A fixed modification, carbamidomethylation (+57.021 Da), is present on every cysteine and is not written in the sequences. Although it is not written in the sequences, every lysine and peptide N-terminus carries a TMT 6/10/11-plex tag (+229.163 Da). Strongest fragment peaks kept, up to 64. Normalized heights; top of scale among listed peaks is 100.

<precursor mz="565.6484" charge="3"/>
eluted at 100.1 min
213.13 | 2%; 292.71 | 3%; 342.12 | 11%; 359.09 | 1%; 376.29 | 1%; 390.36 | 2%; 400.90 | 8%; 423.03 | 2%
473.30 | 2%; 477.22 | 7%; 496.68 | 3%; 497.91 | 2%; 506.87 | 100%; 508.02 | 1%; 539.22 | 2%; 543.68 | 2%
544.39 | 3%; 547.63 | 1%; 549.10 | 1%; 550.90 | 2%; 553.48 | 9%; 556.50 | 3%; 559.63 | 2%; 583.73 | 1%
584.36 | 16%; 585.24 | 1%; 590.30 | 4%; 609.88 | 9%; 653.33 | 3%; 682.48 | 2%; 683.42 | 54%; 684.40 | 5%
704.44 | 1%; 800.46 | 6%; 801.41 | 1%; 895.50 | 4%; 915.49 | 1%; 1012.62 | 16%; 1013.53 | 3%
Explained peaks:
y3 +SQR: 390.36
y4 +S: 477.22
y5 +L: 590.30
y7 +PL: 800.46
y7^2+: 400.90
y8 +D: 915.49
y9 +P: 1012.62
y9^2+: 506.87
b3 +EPQ: 584.36
b3^2+: 292.71
b4 +V: 683.42
b4^2+: 342.12
b6 +PD: 895.50
b7^2+ +P: 496.68
b8^2+ +L: 553.48
b9^2+ +L: 609.88
b10^2+ +S: 653.33
b8-H2O^2+: 544.39
b3 isotope: 585.24
b4 isotope: 684.40
y7 isotope: 801.41
y9 isotope: 1013.53
Plausible peptides:
  EPQVPDPLLSSQR (confidence 99%)
PTMs: only the fixed ones | Molecular formula: C71[13C]4H124N19[15N]O24 | Calculated monoisotopic mass: 1693.9202 Da | Precursor mass error: +1.9 ppm | Backbone bonds with an ion: 8 of 12 | Species: Homo sapiens | Measured neutral mass: 1693.923 Da

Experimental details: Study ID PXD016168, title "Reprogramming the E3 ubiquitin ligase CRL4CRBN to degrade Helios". Species sampled: Homo sapiens. Protein digestion was performed with trypsin. Which instrument and fragmentation? Orbitrap Fusion Lumos and CID. The fragment scans are low resolution (about ±0.5 m/z).